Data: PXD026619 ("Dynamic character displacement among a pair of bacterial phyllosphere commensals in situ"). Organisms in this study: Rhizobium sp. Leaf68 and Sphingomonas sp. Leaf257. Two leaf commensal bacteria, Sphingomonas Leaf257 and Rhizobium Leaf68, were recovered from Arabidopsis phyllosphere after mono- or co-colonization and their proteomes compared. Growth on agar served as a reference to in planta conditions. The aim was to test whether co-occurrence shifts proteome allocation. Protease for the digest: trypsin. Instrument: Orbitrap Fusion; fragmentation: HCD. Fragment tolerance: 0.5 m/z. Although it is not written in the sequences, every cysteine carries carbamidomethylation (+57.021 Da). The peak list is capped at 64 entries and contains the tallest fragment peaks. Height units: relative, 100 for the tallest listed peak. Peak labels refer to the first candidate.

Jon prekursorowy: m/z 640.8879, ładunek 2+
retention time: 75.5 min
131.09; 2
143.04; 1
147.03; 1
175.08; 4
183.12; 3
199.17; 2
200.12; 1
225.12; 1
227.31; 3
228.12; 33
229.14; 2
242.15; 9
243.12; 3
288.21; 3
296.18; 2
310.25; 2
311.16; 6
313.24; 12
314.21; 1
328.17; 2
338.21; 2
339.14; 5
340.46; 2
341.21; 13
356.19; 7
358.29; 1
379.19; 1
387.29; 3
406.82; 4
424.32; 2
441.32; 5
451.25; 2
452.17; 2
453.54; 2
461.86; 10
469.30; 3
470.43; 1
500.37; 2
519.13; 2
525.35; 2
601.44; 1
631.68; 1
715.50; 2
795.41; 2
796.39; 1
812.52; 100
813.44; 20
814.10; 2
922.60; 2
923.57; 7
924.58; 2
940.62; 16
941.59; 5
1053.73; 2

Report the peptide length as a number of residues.
Number of residues: 12.

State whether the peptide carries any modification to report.
No modification to report.

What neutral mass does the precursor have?
1279.761 Da. Working: subtract the proton mass 1.00728 from the m/z, then multiply by 2.

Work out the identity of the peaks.
175.08 → y(1) +R
288.21 → y(2) +I
387.29 → y(3) +V
500.37 → y(4) +L
601.44 → y(5) +T
812.52 → y(7) +PN
406.82 → y(7)(2+)
940.62 → y(8) +Q
228.12 → b(3) +GGL
341.21 → b(4) +L
469.30 → b(5) +Q
923.57 → y(8)-NH3
461.86 → y(8)-H2O(2+)
451.25 → b(5)-H2O
313.24 → a(4)
441.32 → a(5)
470.43 → b(5) isotope
813.44 → y(7) isotope
924.58 → y(8)-NH3 isotope
941.59 → y(8) isotope

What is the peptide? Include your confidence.
1. GGLLQPNTLVIR (prob. 0.99)